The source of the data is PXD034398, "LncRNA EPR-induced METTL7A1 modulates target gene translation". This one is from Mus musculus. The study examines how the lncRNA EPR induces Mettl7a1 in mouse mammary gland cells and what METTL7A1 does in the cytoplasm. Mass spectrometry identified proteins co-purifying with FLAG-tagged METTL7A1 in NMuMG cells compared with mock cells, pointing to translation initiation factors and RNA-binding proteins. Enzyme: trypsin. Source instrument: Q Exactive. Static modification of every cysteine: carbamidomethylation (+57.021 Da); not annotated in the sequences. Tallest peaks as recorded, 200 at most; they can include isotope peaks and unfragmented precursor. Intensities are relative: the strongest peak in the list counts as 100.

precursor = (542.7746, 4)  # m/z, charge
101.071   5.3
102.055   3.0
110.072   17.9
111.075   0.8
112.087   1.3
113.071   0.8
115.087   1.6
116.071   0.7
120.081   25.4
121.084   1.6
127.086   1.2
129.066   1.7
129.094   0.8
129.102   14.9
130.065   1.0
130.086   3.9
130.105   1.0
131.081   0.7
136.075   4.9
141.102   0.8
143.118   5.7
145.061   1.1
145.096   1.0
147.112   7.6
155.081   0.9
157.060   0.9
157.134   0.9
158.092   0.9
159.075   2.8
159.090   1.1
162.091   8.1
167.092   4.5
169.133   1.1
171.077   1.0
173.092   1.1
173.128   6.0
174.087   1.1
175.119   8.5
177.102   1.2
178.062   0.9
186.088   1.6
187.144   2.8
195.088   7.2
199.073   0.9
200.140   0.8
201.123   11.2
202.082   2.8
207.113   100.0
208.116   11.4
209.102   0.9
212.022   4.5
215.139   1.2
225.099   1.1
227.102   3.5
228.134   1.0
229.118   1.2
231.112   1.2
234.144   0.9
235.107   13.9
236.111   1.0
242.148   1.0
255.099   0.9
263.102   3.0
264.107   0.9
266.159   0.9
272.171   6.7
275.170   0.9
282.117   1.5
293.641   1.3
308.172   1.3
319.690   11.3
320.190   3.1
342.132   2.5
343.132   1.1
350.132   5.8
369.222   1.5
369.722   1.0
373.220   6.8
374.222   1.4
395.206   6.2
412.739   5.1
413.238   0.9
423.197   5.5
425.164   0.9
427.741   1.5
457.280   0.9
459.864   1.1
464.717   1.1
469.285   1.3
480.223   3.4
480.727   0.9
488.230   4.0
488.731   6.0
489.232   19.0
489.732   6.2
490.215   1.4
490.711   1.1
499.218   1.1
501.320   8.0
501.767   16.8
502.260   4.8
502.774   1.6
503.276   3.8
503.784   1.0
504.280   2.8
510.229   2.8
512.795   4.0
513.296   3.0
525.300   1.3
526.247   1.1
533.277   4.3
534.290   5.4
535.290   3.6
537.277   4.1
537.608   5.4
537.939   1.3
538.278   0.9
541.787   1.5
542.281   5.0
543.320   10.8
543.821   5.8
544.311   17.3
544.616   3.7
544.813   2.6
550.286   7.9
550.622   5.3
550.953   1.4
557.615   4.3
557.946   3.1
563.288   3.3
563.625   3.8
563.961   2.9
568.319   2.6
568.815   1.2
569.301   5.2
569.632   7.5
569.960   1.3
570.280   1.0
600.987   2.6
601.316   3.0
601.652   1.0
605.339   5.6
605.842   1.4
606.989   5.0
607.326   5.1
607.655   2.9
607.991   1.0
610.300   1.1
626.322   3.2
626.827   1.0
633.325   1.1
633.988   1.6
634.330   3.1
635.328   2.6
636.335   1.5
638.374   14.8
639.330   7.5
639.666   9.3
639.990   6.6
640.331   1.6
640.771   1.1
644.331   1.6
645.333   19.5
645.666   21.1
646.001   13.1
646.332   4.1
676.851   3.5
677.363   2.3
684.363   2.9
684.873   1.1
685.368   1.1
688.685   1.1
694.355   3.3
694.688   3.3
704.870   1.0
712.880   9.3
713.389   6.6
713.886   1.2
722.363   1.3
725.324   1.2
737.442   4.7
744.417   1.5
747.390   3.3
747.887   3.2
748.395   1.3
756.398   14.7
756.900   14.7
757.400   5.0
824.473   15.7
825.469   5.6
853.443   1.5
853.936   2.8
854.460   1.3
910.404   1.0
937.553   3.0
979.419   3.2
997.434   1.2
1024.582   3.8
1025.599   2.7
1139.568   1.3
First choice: SFDLGHSGGTGQSISVHKTPR, 99%
Theoretical neutral mass: 2167.0770 Da; Matched intensity: 60%; Cleavages seen: 18 of 20; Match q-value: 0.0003; Protein match: Cytospin-B (Specc1, Q5SXY1); Organism: Mus musculus
Peak assignments: 175.119 is y1 | 272.171 is y2 | 373.220 is y3 | 501.320 is y4 | 638.374 is y5 | 319.690 is y5(2+) | 737.442 is y6 | 369.222 is y6(2+) | 824.473 is y7 | 412.739 is y7(2+) | 937.553 is y8 | 469.285 is y8(2+) | 1024.582 is y9 | 512.795 is y9(2+) | 605.339 is y11(2+) | 684.363 is y13(2+) | 712.880 is y14(2+) | 756.398 is y15(2+) | 550.286 is y16(3+) | 853.443 is y17(2+) | 569.301 is y17(3+) | 606.989 is y18(3+) | 645.333 is y19(3+) | 694.355 is y20(3+) | 235.107 is b2 | 350.132 is b3 | 480.223 is b10(2+) | 158.092 is y1-17 | 568.319 is y10-17(2+) | 747.390 is y15-18(2+) | 207.113 is a2 | 131.081 is GT-28 internal | 145.061 is SG internal | 159.075 is GT internal | 167.092 is GH-28 internal | 173.128 is SI-28 internal | 186.088 is GQ internal | 195.088 is GH internal | 201.123 is SI internal | 202.082 is SGG internal | 225.099 is HS internal | 229.118 is DL internal | 263.102 is FD internal | 264.107 is GHS-18 internal | 266.159 is HK internal | 282.117 is GHS internal | 308.172 is LGH internal | 395.206 is LGHS internal | 423.197 is DLGH internal | 101.071 is Imm-Q | 110.072 is Imm-H | 112.087 is Imm-R-17 | 120.081 is Imm-F | 111.075 is Imm-H+i | 121.084 is Imm-F+i | 208.116 is a2+i | 236.111 is b2+i | 320.190 is y5(2+)+i | 369.722 is y6(2+)+i | 374.222 is y3+i | 413.238 is y7(2+)+i | 480.727 is b10(2+)+i | 513.296 is y9(2+)+i | 550.622 is y16(3+)+i | 550.953 is y16(3+)+2i | 569.632 is y17(3+)+i | 605.842 is y11(2+)+i | 607.326 is y18(3+)+i | 607.655 is y18(3+)+2i | 607.991 is y18(3+)+3i | 645.666 is y19(3+)+i | 646.001 is y19(3+)+2i | 646.332 is y19(3+)+3i | 694.688 is y20(3+)+i | 747.887 is y15-18(2+)+i | 748.395 is y15-18(2+)+2i | 756.900 is y15(2+)+i | 757.400 is y15(2+)+2i | 825.469 is y7+i